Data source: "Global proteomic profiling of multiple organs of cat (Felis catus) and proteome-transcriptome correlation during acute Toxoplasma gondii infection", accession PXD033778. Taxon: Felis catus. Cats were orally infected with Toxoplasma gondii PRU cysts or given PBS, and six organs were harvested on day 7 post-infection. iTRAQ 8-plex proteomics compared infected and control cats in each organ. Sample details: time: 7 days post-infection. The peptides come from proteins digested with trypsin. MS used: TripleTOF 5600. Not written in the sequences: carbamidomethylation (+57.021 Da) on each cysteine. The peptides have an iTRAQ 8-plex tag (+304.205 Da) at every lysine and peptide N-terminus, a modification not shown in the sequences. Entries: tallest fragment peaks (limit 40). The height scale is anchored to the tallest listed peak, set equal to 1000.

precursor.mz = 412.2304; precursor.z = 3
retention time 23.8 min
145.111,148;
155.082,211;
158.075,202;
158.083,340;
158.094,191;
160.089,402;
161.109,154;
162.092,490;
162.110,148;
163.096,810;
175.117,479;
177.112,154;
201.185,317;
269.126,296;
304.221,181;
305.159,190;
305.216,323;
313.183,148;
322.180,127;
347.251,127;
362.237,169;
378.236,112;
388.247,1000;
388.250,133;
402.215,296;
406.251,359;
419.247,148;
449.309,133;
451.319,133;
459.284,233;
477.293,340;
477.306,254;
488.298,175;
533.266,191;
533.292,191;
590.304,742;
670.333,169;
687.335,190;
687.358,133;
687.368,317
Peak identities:
* 175.117 = y1
* 419.247 = y3
* 533.292 = y4
* 590.304 = y5
* 687.358 = y6
* 477.293 = b2
* 158.094 = y1-NH3
* 305.159 = y2-NH3
* 402.215 = y3-NH3
* 670.333 = y6-NH3
* 459.284 = b2-H2O
* 449.309 = a2
* 269.126 = internal PGN
What it could be:
#1 TAAPGNPFR [very high, 99%]
Modified residues: only the fixed ones; Molecular formula: C48[13C]7H87N16[15N]O15; Neutral mass: 1233.669 Da